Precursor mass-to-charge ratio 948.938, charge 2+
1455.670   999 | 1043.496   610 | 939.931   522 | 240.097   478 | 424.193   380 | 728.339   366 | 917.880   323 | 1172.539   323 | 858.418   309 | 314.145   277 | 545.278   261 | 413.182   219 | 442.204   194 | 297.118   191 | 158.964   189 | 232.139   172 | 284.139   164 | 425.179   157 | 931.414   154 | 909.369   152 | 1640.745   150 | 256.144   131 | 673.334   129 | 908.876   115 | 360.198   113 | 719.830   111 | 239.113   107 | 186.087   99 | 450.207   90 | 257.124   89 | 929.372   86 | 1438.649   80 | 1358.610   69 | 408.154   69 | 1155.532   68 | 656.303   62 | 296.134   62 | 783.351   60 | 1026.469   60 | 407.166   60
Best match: QQGQPWEGQGQQGQQGR - high, 99%
Modifications: none | Formula: C77H117N29O28 | Calculated mass: 1895.8623 Da | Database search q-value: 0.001 | Termini: one end was not made by the enzyme
Matched peaks: 186.087 = internal-QG, 232.139 = y2, 239.113 = b2-H2O, 240.097 = b2-NH3, 256.144 = internal-PW-CO, 257.124 = b2, 284.139 = internal-PW, 296.134 = b3-H2O, 297.118 = b3-NH3, 314.145 = b3, 360.198 = y3, 413.182 = internal-PWE, 424.193 = b4-H2O, 425.179 = b4-NH3, 442.204 = b4, 545.278 = y5, 656.303 = y6-NH3, 673.334 = y6, 719.830 = y13-NH3 2+, 728.339 = y13 2+, 858.418 = y8, 939.931 = precursor-H2O 2+, 1026.469 = y10-NH3, 1043.496 = y10, 1172.539 = y11, 1358.610 = y12, 1438.649 = y13-NH3, 1455.670 = y13, 1640.745 = y15

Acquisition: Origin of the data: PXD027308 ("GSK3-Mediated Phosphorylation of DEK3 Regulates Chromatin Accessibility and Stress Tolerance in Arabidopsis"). The sample was prepared from Arabidopsis thaliana. Sample details: material: seedling nuclei; time: 10 days old; genotype: DEK3 T313D-GFP (phospho-mimic); treatment: GFP immunoprecipitation; extract: anti-GFP pull-down of cross-linked nuclear extract. The digesting enzyme was trypsin. Acquisition: HCD on Q Exactive.